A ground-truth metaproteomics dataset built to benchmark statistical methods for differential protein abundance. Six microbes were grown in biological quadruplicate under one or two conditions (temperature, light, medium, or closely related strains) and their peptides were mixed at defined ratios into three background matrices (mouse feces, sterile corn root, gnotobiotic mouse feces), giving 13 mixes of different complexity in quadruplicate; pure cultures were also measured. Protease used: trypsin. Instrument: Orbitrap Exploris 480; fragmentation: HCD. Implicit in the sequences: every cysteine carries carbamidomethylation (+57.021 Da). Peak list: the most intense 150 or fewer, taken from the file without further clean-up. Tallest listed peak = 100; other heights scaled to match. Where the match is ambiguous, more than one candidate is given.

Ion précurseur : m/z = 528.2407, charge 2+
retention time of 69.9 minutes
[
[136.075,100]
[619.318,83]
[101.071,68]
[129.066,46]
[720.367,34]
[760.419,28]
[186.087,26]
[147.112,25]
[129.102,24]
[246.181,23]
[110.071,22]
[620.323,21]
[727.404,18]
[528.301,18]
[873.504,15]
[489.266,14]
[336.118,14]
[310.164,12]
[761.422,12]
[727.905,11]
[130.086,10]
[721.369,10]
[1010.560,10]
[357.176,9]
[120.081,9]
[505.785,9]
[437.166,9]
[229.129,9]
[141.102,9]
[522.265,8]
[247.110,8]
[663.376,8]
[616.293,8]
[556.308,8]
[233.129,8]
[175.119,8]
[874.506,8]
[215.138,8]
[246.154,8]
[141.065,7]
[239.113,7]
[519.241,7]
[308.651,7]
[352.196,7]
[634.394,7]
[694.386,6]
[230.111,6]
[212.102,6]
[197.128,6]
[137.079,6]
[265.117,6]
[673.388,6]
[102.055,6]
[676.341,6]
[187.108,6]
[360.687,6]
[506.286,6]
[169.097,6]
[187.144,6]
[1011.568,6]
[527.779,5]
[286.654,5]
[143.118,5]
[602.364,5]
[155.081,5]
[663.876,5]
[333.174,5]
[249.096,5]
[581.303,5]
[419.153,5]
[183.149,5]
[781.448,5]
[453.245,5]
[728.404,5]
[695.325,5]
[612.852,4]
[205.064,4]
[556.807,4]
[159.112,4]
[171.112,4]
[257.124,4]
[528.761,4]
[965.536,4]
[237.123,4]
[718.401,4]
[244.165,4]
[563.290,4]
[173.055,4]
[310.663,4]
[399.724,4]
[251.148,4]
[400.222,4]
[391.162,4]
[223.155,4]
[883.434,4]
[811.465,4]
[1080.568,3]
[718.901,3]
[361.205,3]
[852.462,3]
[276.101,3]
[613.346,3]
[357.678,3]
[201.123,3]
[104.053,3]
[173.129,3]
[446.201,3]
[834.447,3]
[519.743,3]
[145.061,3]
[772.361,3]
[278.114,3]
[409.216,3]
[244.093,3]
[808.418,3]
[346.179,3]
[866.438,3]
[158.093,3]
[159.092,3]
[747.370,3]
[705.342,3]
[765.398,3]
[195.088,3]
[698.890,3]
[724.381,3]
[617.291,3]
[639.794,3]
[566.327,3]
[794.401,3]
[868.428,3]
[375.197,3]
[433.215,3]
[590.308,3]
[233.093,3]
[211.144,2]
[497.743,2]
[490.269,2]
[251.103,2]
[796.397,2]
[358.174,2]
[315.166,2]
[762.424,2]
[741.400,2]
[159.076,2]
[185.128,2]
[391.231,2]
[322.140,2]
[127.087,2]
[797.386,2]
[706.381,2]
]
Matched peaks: 102.055: E immonium, 120.081: F immonium, 136.075: Y immonium, 137.079: Y immonium 13C, 145.061: a2, 158.093: y1-NH3, 173.055: b2, 175.119: y1, 229.129: y2-NH3, 246.154: y2, 310.164: y5^2, 310.663: y5^2 13C, 322.140: internal-GYT, 336.118: b3, 358.174: y3-NH3, 360.687: y6^2, 375.197: y3, 419.153: b4-H2O, 433.215: y7-H2O^2, 437.166: b4, 519.241: parent-H2O^2, 519.743: parent-H2O^2 13C, 522.265: y4, 619.318: y5, 620.323: y5 13C, 720.367: y6, 721.369: y6 13C, 883.434: y7
Shortlist:
* DGYTPFEAR (99%)
PTMs: none
Formula: C47H66N12O16
Calculated monoisotopic mass: 1054.4720 Da
Matched intensity: 32%
Bond coverage: 7 of 8
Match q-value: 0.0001
Order not fixed by the main ion series: D1-G2
Likely interfering peptide: GAGATLTHISAIGADVK, 3+, precursor 527.96. Ions: 129.066: b2, 147.112: y1, 186.087: b3, 246.181: y2, 257.124: b4, 361.205: y3, 489.266: y5, 673.388: y7, 760.419: y8, 873.504: y9, 1010.560: y10